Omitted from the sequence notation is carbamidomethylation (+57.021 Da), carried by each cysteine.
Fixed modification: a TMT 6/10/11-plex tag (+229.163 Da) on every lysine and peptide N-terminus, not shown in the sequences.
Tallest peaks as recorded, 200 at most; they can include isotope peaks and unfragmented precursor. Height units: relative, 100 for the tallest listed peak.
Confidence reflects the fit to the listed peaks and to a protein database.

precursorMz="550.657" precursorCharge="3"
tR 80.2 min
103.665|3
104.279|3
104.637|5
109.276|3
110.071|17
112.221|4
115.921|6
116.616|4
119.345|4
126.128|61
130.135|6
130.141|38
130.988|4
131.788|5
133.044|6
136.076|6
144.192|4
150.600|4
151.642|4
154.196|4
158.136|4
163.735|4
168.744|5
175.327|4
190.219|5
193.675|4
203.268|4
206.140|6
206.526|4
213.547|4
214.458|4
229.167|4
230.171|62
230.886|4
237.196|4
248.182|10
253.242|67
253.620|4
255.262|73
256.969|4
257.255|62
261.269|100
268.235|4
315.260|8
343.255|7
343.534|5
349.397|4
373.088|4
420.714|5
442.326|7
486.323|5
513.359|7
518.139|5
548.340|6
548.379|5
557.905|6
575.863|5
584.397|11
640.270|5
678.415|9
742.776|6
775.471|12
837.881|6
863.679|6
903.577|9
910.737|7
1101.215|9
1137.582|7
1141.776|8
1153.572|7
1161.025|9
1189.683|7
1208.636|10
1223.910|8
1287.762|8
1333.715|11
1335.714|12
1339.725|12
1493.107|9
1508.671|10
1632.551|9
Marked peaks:
y7	1137.582
y8 +A	1208.636
b1 +I	343.255
b2 +V	442.326
b3 +A	513.359
b4 +A	584.397
y3-NH3	678.415
y4-NH3	775.471
a1	315.260
C(cam) immonium	133.044
Y immonium	136.076
tag ion	230.171
reporter	126.128
reporter	130.135
reporter	130.141
ID: IVAACNPYRK, highly likely, 90%
Modified residues: only the fixed ones
Elemental formula: C68[13C]8H126N18[15N]2O18S
Monoisotopic mass: 1648.9489 Da
Explained intensity: 28%
Neutral mass: 1648.949 Da
Order taken from the database: C5-K10

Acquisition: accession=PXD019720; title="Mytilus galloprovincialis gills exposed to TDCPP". Derived from Mytilus galloprovincialis. The sample: run type: fraction series; material: gills; mixed conditions: control, solvent control (acetone) and TDCPP 10 µg/L at 7 and 28 days; extract: high pH reversed-phase peptide fraction; fraction: fraction 8. The protease used was trypsin. Acquisition instrument: LTQ Orbitrap Elite.